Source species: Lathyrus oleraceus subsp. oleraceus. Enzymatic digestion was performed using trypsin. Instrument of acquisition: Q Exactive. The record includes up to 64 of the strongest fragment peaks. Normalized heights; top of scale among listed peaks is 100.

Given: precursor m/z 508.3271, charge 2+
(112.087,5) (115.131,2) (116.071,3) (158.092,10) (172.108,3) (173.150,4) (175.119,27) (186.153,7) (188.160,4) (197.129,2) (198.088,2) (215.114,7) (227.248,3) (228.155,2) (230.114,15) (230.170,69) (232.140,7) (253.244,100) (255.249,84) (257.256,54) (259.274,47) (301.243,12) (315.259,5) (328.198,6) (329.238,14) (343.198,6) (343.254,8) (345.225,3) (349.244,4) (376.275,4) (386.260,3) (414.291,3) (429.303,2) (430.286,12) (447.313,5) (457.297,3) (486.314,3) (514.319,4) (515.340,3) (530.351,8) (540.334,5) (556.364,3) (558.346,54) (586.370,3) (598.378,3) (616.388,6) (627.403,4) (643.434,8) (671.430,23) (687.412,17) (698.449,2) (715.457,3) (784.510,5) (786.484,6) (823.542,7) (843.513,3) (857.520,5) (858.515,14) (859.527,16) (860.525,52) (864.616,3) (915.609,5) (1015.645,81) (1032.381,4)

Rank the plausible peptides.
[TMT6plex]-VTQILGR
Probability correct: 99%

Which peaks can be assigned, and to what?
175.119 is y1 | 232.140 is y2 | 345.225 is y3 | 586.370 is y5 | 687.412 is y6 | 329.238 is b1 | 430.286 is b2 | 558.346 is b3 | 671.430 is b4 | 784.510 is b5 | 158.092 is y1-NH3 | 215.114 is y2-NH3 | 328.198 is y3-NH3 | 540.334 is b3-H2O | 301.243 is a1 | 530.351 is a3 | 643.434 is a4 | 1015.645 is prec | 343.198 is internal TQI | 112.087 is immonium R-NH3 | 230.170 is cleaved tag

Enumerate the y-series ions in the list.
y1, y2, y3, y5 and y6.